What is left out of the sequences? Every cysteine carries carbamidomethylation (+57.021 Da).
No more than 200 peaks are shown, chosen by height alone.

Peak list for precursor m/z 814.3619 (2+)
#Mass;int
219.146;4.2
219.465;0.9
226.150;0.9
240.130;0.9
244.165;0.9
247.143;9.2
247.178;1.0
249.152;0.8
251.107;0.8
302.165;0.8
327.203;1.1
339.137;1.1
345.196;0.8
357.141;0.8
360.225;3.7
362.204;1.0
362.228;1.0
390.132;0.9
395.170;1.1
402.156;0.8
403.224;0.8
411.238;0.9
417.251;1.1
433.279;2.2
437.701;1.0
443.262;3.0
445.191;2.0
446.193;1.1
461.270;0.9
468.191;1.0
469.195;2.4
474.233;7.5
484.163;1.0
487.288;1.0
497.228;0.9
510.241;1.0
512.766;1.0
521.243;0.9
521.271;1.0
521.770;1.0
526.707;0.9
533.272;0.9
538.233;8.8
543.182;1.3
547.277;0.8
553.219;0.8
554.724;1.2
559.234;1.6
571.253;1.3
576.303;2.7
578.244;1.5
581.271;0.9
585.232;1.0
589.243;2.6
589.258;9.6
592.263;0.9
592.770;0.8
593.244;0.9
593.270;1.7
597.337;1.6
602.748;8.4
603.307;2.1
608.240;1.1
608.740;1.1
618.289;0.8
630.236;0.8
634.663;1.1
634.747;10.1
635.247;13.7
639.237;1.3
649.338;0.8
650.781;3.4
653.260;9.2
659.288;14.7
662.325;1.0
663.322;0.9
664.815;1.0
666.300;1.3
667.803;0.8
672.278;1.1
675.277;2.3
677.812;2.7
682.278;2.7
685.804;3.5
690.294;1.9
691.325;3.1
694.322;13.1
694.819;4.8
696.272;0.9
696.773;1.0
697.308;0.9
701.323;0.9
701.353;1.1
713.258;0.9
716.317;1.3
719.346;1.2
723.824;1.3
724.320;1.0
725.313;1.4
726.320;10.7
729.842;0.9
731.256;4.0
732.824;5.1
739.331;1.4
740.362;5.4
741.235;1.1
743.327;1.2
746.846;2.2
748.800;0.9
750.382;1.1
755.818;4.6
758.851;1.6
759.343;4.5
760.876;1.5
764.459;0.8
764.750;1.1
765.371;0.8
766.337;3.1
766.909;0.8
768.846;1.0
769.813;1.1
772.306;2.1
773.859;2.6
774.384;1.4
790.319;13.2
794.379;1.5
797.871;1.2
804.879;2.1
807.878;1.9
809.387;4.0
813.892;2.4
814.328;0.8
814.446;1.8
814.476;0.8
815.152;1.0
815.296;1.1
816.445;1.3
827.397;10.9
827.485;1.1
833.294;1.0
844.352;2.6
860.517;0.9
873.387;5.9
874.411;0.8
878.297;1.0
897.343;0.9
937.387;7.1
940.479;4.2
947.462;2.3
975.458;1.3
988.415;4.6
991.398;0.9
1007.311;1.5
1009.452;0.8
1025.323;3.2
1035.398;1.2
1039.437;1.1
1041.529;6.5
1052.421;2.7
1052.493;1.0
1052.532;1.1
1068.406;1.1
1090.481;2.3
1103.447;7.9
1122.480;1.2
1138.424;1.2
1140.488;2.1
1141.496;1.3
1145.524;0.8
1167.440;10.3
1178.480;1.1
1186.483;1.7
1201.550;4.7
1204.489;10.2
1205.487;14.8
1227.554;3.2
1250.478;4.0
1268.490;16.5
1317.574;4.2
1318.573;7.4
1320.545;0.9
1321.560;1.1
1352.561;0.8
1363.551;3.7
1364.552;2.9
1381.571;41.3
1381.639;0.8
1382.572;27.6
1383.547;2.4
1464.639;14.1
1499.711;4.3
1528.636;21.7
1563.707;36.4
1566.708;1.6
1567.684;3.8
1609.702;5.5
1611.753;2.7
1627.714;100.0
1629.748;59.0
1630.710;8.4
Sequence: VFITDDFHDM(+15.99)M(+15.99)PK
Conf.: 0.99
Lower-ranked matches: none close
Formula: C72H106N16O23S2
Calculated mass: 1626.7058 Da
Precursor mass error: +2.1 ppm
Bonds covered: 10 of 12
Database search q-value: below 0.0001
Peaks accounted for:
219.146 a2
244.165 y2
247.143 b2
327.203 y3-CH4SO
360.225 b3
362.204 internal FIT
433.279 a4
443.262 b4-H2O
445.191 internal ITDD
446.193 internal ITDD M+1
461.270 b4
469.195 y7 2+
474.233 y4-CH4SO
526.707 y8 2+
538.233 y4
576.303 b5
602.748 y10-CH4SO 2+
634.747 y10 2+
635.247 y5-H2O
653.260 y5
682.278 y11-H2O 2+
691.325 b6
726.320 y6-CH4SO
755.818 y12-H2O 2+
772.306 y6-H2O
790.319 y6
873.387 y7-CH4SO
937.387 y7
947.462 a8
975.458 b8
988.415 y8-CH4SO
1035.398 y8-NH3
1052.421 y8
1090.481 b9
1103.447 y9-CH4SO
1167.440 y9
1204.489 y10-CH4SO
1205.487 y10-CH4SO M+1
1250.478 y10-H2O
1268.490 y10
1317.574 y11-CH4SO
1320.545 b11-CH4SO
1321.560 b11-CH4SO M+1
1363.551 y11-H2O
1364.552 y11-H2O M+1
1381.571 y11
1382.572 y11 M+1
1464.639 y12-CH4SO
1528.636 y12
1627.714 precursor

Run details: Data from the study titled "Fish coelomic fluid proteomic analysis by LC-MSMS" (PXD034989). The study characterises the proteome of rainbow trout coelomic fluid and looks for proteins that explain why salmonid eggs stay viable after ovulation. Coelomic fluid from three salmonid species was compared with ovarian fluid from non-salmonid fishes. Rainbow trout coelomic fluid was also fractionated by gel filtration and anion exchange, and the fractions that preserved egg viability were analysed. Protease for the digest: trypsin. Note that the instrument was timsTOF Pro.